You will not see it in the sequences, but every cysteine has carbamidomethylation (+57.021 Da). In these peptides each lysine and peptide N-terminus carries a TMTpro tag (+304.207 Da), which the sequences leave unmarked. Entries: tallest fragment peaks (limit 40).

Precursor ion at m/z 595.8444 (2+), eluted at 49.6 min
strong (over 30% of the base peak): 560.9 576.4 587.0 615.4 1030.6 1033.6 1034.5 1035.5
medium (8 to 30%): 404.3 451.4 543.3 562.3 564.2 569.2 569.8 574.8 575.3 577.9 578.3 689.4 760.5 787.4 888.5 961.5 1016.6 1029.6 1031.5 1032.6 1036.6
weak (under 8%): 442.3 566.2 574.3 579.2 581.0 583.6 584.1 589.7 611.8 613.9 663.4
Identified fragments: 587.0 p-H2O 2+, 615.4 y5, 576.4 b3, 787.4 y7, 404.3 b1, 760.5 b5, 888.5 b6, 1016.6 b7, 689.4 b4
Rank 1: VGDLAQQR 99%
Monoisotopic mass: 1189.6740 Da; Intensity explained: 40%; Bond coverage: 6 of 7; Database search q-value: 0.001; Residues whose order the peaks leave open: G2-D3

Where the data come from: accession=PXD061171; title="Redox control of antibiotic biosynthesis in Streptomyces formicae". Species sampled: Streptomyces formicae. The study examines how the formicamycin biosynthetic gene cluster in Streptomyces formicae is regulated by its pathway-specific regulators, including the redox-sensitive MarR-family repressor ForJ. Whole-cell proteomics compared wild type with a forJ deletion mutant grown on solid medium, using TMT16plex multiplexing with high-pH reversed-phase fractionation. Digestion enzyme: trypsin. Acquired on Orbitrap Eclipse with CID. MS2 resolution: low (0.5 m/z tolerance).